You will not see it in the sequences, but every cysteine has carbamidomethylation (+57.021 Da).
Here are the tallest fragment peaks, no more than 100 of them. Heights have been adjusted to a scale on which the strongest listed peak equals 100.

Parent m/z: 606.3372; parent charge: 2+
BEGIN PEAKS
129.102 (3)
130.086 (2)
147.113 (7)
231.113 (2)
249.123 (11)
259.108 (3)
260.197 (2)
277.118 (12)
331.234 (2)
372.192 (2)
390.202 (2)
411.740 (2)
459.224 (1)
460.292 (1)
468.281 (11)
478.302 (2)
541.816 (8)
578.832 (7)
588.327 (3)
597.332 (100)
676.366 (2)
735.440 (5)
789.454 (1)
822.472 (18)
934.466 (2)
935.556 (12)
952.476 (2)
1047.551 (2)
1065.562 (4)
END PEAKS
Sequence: EFLSEKFALK
Chance of being right: 0.99
Mods: none
Formula: C58H90N12O16
Matched intensity: 94%
Cleavages seen: 8 of 9
Residues whose order the peaks leave open: E5-K6
Ion assignments: {"597.332": "p-H2O^2+", "822.472": "y7", "277.118": "b2", "935.556": "y8", "249.123": "a2", "468.281": "y8^2+", "541.816": "y9^2+", "147.113": "y1", "735.440": "y6", "1065.562": "b9", "259.108": "b2-H2O", "129.102": "y1-H2O", "260.197": "y2", "478.302": "y4", "390.202": "b3", "952.476": "b8", "411.740": "y7^2+", "372.192": "b3-H2O", "130.086": "y1-NH3", "331.234": "y3", "1047.551": "b9-H2O", "934.466": "b8-H2O", "460.292": "y4-H2O", "459.224": "b4-H2O"}

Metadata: The technique used to fragment the peptides was HCD. These are synthetic peptides, not a digest.